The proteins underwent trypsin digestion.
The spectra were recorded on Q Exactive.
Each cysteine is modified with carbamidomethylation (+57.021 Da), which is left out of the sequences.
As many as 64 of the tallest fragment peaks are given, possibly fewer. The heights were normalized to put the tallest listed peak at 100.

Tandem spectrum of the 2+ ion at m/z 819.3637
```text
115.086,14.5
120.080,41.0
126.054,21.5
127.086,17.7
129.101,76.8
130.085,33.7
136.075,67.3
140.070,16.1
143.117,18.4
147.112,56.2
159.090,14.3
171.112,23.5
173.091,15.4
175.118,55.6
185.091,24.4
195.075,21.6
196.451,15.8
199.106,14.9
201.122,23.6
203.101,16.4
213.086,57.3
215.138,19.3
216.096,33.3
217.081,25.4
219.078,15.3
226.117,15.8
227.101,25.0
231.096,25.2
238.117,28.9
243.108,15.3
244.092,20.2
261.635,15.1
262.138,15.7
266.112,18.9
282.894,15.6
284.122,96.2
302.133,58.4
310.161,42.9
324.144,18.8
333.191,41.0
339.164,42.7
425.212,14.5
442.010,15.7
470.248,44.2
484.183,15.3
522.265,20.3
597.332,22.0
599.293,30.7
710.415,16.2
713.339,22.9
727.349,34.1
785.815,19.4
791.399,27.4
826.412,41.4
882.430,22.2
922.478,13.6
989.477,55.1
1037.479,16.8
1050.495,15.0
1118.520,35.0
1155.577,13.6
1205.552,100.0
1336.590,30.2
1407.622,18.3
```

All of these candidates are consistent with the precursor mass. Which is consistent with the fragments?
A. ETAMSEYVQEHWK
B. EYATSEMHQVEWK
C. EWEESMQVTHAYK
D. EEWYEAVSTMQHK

Candidate A, ETAMSEYVQEHWK.

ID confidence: 0.99
Matched peaks:
y1-H2O 129.101
y1-NH3 130.085
imm. Y 136.075
y1 147.112
imm. W 159.090
int TA 173.091
a2 203.101
b2-H2O 213.086
int SE 217.081
int MS 219.078
b2 231.096
b3-H2O 284.122
b3 302.133
int HW 324.144
y2 333.191
y3 470.248
y4 599.293
y5 727.349
y6 826.412
y7 989.477
y8 1118.520
y9 1205.552
y10 1336.590
y11 1407.622